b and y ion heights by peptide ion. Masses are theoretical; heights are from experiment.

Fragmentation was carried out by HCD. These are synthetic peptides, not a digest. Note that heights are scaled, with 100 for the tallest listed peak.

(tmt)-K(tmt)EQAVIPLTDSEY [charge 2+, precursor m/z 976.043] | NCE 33
182.081 : 3.0% (y1)
311.124 : 1.0% (y2)
398.156 : 2.0% (y3)
564.363 : 100.0% (b6++)
587.428 : 6.0% (b1)
612.889 : 8.0% (b7++)
614.230 : 3.0% (y5)
669.431 : 11.0% (b8++)
716.471 : 5.0% (b2)
719.955 : 3.0% (b9++)
777.469 : 12.0% (b10++)
820.985 : 4.0% (b11++)
824.367 : 22.0% (y7)
844.529 : 6.0% (b3)
885.506 : 5.0% (b12++)
915.566 : 16.0% (b4)
937.451 : 2.0% (y8)
1014.635 : 41.0% (b5)
1127.719 : 47.0% (b6)
1337.856 : 3.0% (b8)

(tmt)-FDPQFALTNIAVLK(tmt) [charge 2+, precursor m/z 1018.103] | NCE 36
376.276 : 26.0% (y1)
377.239 : 13.0% (b1)
489.360 : 24.0% (y2)
492.266 : 100.0% (b2)
588.428 : 14.0% (y3)
659.465 : 16.0% (y4)
717.377 : 12.0% (b4)
772.549 : 5.0% (y5)
864.445 : 12.0% (b5)
886.592 : 7.0% (y6)
935.482 : 14.0% (b6)
987.640 : 10.0% (y7)
1048.567 : 11.0% (b7)
1100.724 : 7.0% (y8)
1149.614 : 5.0% (b8)
1171.761 : 8.0% (y9)
1263.657 : 8.0% (b9)
1318.830 : 6.0% (y10)
1376.741 : 9.0% (b10)
1447.778 : 7.0% (b11)
1543.941 : 26.0% (y12)
1546.847 : 4.0% (b12)
1658.968 : 2.0% (y13)
1659.931 : 4.0% (b13)

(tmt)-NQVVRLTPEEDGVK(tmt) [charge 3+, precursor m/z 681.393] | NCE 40
344.213 : 16.0% (b1)
376.276 : 100.0% (y1)
413.758 : 19.0% (b5++)
470.301 : 6.0% (b6++)
472.272 : 24.0% (b2)
475.344 : 8.0% (y2)
501.769 : 6.0% (y7++)
520.824 : 6.0% (b7++)
532.366 : 70.0% (y3)
571.340 : 31.0% (b3)
633.872 : 12.0% (b9++)
647.393 : 18.0% (y4)
670.409 : 16.0% (b4)
698.393 : 6.0% (b10++)
755.907 : 47.0% (b11++)
776.435 : 18.0% (y5)
784.418 : 9.0% (b12++)
849.983 : 9.0% (y13++)
905.478 : 9.0% (y6)
1002.531 : 32.0% (y7)
1103.578 : 6.0% (y8)